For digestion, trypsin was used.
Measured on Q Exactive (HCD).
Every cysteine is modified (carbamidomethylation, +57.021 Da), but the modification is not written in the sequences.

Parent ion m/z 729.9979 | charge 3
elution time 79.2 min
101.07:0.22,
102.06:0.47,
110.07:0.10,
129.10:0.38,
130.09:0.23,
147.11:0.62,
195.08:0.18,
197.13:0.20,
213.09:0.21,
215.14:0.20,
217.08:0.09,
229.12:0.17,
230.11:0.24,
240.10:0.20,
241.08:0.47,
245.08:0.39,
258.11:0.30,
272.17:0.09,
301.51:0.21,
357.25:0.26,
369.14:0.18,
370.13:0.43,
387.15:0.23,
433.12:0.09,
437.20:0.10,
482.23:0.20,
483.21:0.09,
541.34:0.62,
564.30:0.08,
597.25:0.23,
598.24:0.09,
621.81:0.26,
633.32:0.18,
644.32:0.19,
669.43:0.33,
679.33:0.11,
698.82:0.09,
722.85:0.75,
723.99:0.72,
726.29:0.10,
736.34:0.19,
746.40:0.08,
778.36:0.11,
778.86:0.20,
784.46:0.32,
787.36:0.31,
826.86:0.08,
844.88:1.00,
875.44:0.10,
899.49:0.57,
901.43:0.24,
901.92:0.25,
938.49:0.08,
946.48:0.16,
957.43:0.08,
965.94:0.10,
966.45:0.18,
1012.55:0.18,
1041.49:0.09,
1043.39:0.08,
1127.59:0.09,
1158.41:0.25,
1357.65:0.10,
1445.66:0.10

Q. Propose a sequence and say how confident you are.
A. QEEIDESDDDLDDKPSPIK (0.99)

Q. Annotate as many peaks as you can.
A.
y1	147.11
y3	357.25
y5	541.34
y6	669.43
y7	784.46
y8	899.49
y9	1012.55
y10	1127.59
y10(2+)	564.30
y11(2+)	621.81
y12	1357.65
y12(2+)	679.33
y13(2+)	722.85
y14(2+)	787.36
y15(2+)	844.88
y16(2+)	901.43
y17(2+)	965.94
b2	258.11
b3	387.15
y1-H2O	129.10
y1-NH3	130.09
y14-H2O(2+)	778.36
y14-NH3(2+)	778.86
y17-NH3(2+)	957.43
b2-H2O	240.10
b2-NH3	241.08
b3-H2O	369.14
b3-NH3	370.13
b4-H2O	482.23
b4-NH3	483.21
b5-H2O	597.25
b5-NH3	598.24
b6-H2O	726.29
b9-H2O	1043.39
b10-H2O	1158.41
a1	101.07
a2	230.11
precursor-H2O(3+)	723.99
int ES	217.08
int ID	229.12
int DE	245.08
int SDDD	433.12
Imm-E	102.06